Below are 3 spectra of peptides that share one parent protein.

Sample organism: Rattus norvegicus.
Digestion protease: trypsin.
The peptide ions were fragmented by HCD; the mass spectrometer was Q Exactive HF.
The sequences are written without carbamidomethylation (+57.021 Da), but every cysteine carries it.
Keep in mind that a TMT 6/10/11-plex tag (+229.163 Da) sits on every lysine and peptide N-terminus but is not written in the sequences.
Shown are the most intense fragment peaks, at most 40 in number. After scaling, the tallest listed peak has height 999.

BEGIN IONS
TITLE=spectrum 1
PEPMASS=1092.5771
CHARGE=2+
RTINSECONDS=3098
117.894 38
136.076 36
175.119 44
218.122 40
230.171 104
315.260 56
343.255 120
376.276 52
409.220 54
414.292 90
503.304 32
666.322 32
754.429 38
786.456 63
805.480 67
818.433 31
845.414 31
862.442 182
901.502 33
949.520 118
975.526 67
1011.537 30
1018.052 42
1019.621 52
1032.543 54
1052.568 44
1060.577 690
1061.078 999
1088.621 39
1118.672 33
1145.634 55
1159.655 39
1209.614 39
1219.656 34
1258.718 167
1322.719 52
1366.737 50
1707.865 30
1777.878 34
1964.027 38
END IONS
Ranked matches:
#1 LAM[Oxidation]QEFMILPVGAESFR (0.99)
Assignments: 175.12 = y1 +R | 409.22 = y3 +SF | 666.32 = y6 +GAE | 862.44 = y8 +PV | 975.53 = y9 +L | 1088.62 = y10 +I | 1219.66 = y11 +M | 1366.74 = y12 +F | 343.26 = b1 +L | 414.29 = b2 +A | 818.43 = b5 +M[Oxidation]QE | 1209.61 = b8 +FMI | 1322.72 = b9 +L | 845.41 = y8-NH3 | 754.43 = b5-CH4SO | 901.50 = b6-CH4SO | 1032.54 = b7-CH4SO | 315.26 = a1 | 1060.58 = parent-CH4SO++ | 230.17 = intact tag | 1061.08 = parent-CH4SO++ isotope

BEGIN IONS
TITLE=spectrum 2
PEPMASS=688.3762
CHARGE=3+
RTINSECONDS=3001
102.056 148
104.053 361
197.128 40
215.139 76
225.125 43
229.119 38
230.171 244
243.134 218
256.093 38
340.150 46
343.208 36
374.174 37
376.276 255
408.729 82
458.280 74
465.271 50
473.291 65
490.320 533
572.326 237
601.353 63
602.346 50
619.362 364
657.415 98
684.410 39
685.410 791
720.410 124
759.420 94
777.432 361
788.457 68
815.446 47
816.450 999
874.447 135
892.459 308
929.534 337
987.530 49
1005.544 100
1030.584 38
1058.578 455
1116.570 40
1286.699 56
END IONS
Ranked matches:
#1 LDNLMLELDGTENK (0.99)
Assignments: 376.28 = y1 +K | 490.32 = y2 +N | 619.36 = y3 +E | 720.41 = y4 +T | 777.43 = y5 +G | 892.46 = y6 +D | 1005.54 = y7 +L | 458.28 = b2 +LD | 572.33 = b3 +N | 685.41 = b4 +L | 816.45 = b5 +M | 929.53 = b6 +L | 1058.58 = b7 +E | 1286.70 = b9 +LD | 473.29 = y2-NH3 | 601.35 = y3-H2O | 759.42 = y5-H2O | 874.45 = y6-H2O | 987.53 = y7-H2O | 1116.57 = y8-H2O | 657.42 = a4 | 788.46 = a5 | 1030.58 = a7 | 215.14 = int. LE-CO | 225.13 = int. LE-H2O | 229.12 = int. LD | 243.13 = int. LE | 374.17 = int. MLE | 102.06 = imm(E) | 104.05 = imm(M) | 230.17 = intact tag

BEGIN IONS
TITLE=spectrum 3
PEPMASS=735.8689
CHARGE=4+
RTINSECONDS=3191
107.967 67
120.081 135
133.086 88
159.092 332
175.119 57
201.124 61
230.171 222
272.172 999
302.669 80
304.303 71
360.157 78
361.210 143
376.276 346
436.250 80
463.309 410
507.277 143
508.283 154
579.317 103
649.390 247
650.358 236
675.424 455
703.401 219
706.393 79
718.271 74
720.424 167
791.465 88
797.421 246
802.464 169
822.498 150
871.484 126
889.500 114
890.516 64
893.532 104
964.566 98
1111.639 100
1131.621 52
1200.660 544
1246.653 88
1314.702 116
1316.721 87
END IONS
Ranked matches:
#1 NYPVVSIEDPFDQDDWAAWSK (0.99)
Assignments: 376.28 = y1 +K | 463.31 = y2 +S | 649.39 = y3 +W | 720.42 = y4 +A | 791.47 = y5 +A | 507.28 = b2 +NY | 703.40 = b4 +PV | 802.46 = b5 +V | 889.50 = b6 +S | 1131.62 = b8 +IE | 1246.65 = b9 +D | 871.48 = b6-H2O | 360.16 = int. DPF | 718.27 = int. PFDQDD | 120.08 = imm(F) | 159.09 = imm(W) | 230.17 = intact tag
Likely interfering peptide: MFAAFPTTK (2+), giving 508.28 = b2 | 579.32 = b3 | 650.36 = b4 | 675.42 = y4 | 797.42 = b5 | 822.50 = y5 | 893.53 = y6 | 964.57 = y7 | 1111.64 = y8

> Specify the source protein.
Gamma-enolase (Eno2, P07323).

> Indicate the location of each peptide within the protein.
LDNLMLELDGTENK (90-103), LAMQEFMILPVGAESFR (163-179), NYPVVSIEDPFDQDDWAAWSK (286-306).

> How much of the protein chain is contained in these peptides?
12% of the protein: 52 of 434 residues.